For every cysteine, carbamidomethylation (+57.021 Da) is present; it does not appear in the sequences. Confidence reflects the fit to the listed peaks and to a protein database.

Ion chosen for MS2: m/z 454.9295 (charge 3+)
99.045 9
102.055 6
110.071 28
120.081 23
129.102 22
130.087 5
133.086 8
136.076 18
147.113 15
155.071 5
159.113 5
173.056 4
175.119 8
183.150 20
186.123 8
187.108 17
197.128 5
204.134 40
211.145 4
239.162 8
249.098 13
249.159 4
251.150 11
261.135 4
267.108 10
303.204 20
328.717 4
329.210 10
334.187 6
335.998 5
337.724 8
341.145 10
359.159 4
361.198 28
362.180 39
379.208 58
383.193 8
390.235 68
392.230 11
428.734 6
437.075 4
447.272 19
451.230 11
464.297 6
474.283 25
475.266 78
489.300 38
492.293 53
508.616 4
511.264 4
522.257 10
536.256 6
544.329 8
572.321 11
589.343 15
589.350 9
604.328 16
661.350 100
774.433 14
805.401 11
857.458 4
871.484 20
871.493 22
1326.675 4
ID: QLHIPLGDVSVGK - 0.99
Formula: C61H103N17O18; Precursor mass error: -0.0 ppm; Source protein: Ribose-phosphate pyrophosphokinase (prs, Q9HVC5); Location: 22-34; Species: Pseudomonas aeruginosa; Precursor neutral mass: 1361.767 Da
What each peak is: 147.113 -> y1, 204.134 -> y2, 303.204 -> y3, 390.235 -> y4, 489.300 -> y5, 604.328 -> y6, 661.350 -> y7, 774.433 -> y8, 871.493 -> y9, 379.208 -> b3, 492.293 -> b4, 589.343 -> b5, 129.102 -> y1-18, 130.087 -> y1-17, 186.123 -> y2-18, 187.108 -> y2-17, 361.198 -> b3-18, 362.180 -> b3-17, 474.283 -> b4-18, 475.266 -> b4-17, 572.321 -> b5-17, 857.458 -> b8-17, 428.734 -> b8-18(2+), 464.297 -> a4, 173.056 -> internal-GD, 183.150 -> internal-IP-28, 211.145 -> internal-IP, 251.150 -> internal-LH, 359.159 -> internal-GDVS, 383.193 -> internal-PLGD, 110.071 -> imm(H)

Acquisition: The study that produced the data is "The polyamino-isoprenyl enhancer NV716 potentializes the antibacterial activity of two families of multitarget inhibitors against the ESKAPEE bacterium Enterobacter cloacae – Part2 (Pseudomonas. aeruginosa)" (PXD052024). The analysed material came from Pseudomonas aeruginosa BWHPSA046. The digesting enzyme was trypsin. Tandem mass spectra were obtained on Q Exactive Plus. Where isotope peaks gave a fragment's charge, it was converted to its singly charged m/z.